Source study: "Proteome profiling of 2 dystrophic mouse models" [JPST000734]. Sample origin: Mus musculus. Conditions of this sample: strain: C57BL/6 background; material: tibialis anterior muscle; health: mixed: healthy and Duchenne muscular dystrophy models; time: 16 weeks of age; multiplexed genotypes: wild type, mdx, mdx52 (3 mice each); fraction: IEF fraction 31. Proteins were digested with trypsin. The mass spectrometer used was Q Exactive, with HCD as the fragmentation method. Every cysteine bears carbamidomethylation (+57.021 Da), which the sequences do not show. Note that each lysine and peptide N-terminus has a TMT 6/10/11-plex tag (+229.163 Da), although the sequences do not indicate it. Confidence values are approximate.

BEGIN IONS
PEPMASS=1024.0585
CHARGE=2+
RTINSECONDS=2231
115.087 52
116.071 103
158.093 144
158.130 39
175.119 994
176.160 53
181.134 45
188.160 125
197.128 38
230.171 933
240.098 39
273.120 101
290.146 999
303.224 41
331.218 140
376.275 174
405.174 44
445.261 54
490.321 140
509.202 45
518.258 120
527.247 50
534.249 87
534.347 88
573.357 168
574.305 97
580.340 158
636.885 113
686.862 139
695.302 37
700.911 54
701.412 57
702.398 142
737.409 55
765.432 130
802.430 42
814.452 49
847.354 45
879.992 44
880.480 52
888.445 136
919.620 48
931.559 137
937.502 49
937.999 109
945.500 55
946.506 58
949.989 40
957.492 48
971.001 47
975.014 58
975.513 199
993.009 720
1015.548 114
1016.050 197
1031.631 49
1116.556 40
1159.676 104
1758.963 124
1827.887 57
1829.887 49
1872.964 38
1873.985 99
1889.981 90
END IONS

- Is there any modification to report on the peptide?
  Yes, specifically deamidation on N11.

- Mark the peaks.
  y1 +R (175.12); y2 +D (290.15); y3 +N(+0.98) (405.17); y4 +L (518.26); y7 +LQE (888.45); y9 +VE (1116.56); y10 2+ +K (737.41); b1 +T (331.22); b2 +N (445.26); b3 +E (574.31); b4 +K (931.56); b6 +VE (1159.68); b6 2+ (580.34); b7 2+ +L (636.89); b8 2+ +Q (700.91); b9 2+ +E (765.43); y1-NH3 (158.09); y2-NH3 (273.12); a1 (303.22); prec-NH3 2+ (1015.55); intact tag (230.17); b8 2+ isotope (701.41); prec-NH3 2+ isotope (1016.05)

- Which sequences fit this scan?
  TNEKVELQELN(+0.98)DR, probability 99%

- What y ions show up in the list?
  y1, y2, y3, y4, y7, y9 and y10.

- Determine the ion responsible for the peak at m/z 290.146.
  The signal at m/z 290.146 is annotated y2: the last 2 residues (DR), charge 1+.

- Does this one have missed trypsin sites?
  Missed cleavages: 1; C-terminal to K4.